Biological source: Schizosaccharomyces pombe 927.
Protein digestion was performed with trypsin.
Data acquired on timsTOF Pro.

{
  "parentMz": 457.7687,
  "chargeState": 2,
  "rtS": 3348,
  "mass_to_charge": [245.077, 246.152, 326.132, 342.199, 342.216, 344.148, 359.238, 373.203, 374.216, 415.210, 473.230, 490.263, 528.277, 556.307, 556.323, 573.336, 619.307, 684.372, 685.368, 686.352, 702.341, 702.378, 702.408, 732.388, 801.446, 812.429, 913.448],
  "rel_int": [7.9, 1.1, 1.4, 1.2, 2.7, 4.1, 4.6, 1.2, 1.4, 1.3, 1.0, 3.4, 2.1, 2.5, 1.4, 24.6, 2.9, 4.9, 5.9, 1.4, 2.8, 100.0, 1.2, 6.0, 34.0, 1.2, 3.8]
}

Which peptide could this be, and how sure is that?
LVEDVLAR, 0.99

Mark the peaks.
245.08 is ED internal; 246.15 is y2; 326.13 is VED-H2O internal; 342.20 is b3; 342.22 is y3-NH3; 344.15 is VED internal; 359.24 is y3; 556.31 is b5; 573.34 is y5; 684.37 is y6-H2O; 702.38 is y6; 801.45 is y7